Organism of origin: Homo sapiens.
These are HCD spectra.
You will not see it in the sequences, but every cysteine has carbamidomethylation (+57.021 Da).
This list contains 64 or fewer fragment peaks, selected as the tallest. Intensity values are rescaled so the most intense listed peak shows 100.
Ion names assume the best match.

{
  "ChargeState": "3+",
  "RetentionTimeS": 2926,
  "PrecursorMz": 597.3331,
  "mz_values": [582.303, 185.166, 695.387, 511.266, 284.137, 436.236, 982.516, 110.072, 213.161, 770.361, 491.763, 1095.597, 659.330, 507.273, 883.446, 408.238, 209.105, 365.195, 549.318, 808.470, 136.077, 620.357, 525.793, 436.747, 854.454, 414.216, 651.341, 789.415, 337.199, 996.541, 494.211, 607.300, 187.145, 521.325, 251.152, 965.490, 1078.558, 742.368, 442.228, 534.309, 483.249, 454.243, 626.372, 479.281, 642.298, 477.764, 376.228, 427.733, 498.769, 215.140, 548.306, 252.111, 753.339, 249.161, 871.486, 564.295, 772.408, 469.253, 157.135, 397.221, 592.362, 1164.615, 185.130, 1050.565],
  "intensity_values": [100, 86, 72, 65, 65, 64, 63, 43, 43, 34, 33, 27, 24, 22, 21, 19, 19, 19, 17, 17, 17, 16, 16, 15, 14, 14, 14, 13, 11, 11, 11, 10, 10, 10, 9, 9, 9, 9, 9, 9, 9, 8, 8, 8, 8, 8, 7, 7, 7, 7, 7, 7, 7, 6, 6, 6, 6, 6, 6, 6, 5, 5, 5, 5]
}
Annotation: y7 = 582.303; a2 = 185.166; y8 = 695.387; y6 = 511.266; y3 = 284.137; b8 = 982.516; H immonium = 110.072; b2 = 213.161; b8^2 = 491.763; b9 = 1095.597; internal HA = 209.105; internal LHN = 365.195; y9 = 808.470; Y immonium = 136.077; y11^2 = 525.793; b7 = 854.454; internal YLH = 414.216; y13^2 = 651.341; y15^2 = 789.415; internal HNNQ = 494.211; internal LH = 251.152; b8-NH3 = 965.490; b9-NH3 = 1078.558; b8-NH3^2 = 483.249; y5 = 454.243; b5 = 626.372; b3 = 376.228; b7^2 = 427.733; b9^2 = 548.306; internal HN = 252.111; internal LA-CO = 157.135; y4 = 397.221; y12 = 1164.615; internal LA = 185.130; y11 = 1050.565
Assignment: VLYLHNNQLLAGGLHAG 0.99
Mods: none
Precursor error: +7.8 ppm
Backbone bonds with an ion: 13 of 16
Order not fixed by the main ion series: V1-L2, H15-G17